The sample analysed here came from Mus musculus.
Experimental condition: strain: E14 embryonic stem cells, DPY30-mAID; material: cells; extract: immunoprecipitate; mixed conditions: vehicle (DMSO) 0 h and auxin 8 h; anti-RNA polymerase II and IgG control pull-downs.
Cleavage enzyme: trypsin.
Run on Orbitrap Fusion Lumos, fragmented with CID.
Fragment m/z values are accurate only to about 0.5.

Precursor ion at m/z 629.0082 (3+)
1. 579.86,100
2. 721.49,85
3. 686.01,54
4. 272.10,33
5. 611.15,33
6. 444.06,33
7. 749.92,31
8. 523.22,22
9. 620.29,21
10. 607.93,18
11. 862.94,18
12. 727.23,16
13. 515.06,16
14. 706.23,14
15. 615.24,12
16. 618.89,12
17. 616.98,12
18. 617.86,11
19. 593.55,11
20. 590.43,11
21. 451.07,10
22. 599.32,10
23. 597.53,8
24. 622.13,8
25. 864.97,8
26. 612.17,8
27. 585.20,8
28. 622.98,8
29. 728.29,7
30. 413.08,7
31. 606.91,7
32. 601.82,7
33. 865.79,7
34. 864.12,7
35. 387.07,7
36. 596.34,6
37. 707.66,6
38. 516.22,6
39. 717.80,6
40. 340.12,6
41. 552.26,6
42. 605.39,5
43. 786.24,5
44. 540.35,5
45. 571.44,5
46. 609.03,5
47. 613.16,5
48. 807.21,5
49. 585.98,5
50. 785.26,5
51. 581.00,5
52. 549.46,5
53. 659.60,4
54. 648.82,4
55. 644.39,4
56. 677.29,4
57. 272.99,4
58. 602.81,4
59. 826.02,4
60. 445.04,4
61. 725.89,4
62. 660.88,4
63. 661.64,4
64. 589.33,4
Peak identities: 272.10 is y2+ +PR | 387.07 is y3+ +D | 444.06 is y4+ +G | 515.06 is y5+ +A | 727.23 is y7+ +VL | 590.43 is y12++ | 706.23 is b4+ | 523.22 is b8++ | 579.86 is b9++ +L | 686.01 is b11++ +VL | 721.49 is b12++ +A | 749.92 is b13++ +G | 611.15 is y6-NH3+ | 785.26 is b5-H2O+ | 786.24 is b5-NH3+ | 620.29 is b10-H2O++ | 445.04 is y4+ iso1 | 516.22 is y5+ iso1 | 612.17 is y6-NH3+ iso1 | 728.29 is y7+ iso1
Best match: (tmtpro)-ETGNPGGQLVLAGDPR, fairly high, 90%
Modifications: a TMTpro tag on the N-terminus
Precursor error: +0.1 ppm
Explained intensity: 62%
Backbone bonds with an ion: 7 of 15
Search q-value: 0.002
From protein: Putative helicase MOV-10 (Mov10, P23249)
Species: Mus musculus